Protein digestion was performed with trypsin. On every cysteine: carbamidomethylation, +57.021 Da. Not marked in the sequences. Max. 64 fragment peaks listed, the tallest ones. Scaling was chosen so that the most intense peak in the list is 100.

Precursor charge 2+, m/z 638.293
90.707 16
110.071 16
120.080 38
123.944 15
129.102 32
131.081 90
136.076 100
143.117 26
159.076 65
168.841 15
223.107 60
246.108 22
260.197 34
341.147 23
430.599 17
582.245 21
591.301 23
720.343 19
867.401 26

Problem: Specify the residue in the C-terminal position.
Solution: K, that is, lysine.

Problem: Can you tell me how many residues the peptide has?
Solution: 11 residues long.

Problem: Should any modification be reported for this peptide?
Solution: Yes. What should be reported: deamidation on N8.

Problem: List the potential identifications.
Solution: SASYFETN(deam)DLK
Confidence: very likely, 95%

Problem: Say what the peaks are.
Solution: 120.080 imm. F | 129.102 y1-H2O | 131.081 a2 | 136.076 imm. Y | 159.076 b2 | 246.108 b3 | 260.197 y2 | 591.301 y5 | 720.343 y6 | 867.401 y7

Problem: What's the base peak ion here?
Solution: m/z 136.076 corresponds to imm. Y, i.e. the immonium ion of tyrosine.

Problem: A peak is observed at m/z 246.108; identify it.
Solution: At m/z 246.108: b3, corresponding to the first 3 residues (SAS), charge 1+.

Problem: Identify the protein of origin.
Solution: Phosphoribosylamine--glycine ligase (purD, O25817, Helicobacter pylori), residues 121 to 131.

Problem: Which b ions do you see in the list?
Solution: b2 and b3.